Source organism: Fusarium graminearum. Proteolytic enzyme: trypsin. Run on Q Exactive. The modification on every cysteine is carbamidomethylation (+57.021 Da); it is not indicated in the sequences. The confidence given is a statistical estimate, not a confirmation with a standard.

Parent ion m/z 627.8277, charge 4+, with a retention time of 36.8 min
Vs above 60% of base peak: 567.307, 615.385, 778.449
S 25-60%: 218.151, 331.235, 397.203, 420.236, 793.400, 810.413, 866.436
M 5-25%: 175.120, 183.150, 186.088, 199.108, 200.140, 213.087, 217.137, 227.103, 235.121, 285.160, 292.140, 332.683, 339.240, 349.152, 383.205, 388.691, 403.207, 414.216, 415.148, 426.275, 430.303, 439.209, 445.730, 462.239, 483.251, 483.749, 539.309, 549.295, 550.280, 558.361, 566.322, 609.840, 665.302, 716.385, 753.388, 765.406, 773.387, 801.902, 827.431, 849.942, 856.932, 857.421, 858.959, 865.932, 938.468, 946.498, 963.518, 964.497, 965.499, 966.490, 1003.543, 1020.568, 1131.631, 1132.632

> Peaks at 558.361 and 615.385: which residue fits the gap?
Delta = 57.024; match: glycine (G) (residue mass 57.021).

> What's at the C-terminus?
Lysine, written K.

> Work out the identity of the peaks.
y2 +AK 218.151, y3 +L 331.235, y4 +V 430.303, y5 +Q 558.361, y6 +G 615.385, y7 +Y 778.449, y9 +GQ 963.518, y14^2 753.388, b4 420.236, b5 +F 567.307, b6^2 +P 332.683, b7 +E 793.400, b7^2 397.203, b8^2 +P 445.730, b9 +L 1003.543, b10 +K 1131.631, b10^2 566.322, b11^2 +S 609.840, b14^2 +PDD 773.387, b15^2 +G 801.902, b16^2 +Q 865.932, y2-H2O 200.140, y9-NH3 946.498, y16-NH3^2 849.942, b4-NH3 403.207, b5-H2O 549.295, b5-NH3 550.280, b7-NH3^2 388.691, b16-H2O^2 856.932, b16-NH3^2 857.421, b17-H2O^2 938.468, a5 539.309, a7 765.406, int GQ 186.088, int PE-CO 199.108, int PD 213.087, int PE 227.103, int PH 235.121, int GPH 292.140, int PLK 339.240, int GQY 349.152, int SPDD 415.148, int PLKS 426.275, int GPHF 439.209, b16^2 isotope 866.436, b10 isotope 1132.632

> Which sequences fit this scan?
KGPHFPEPLKSPDDGQYGQVLAK
P(correct): 0.99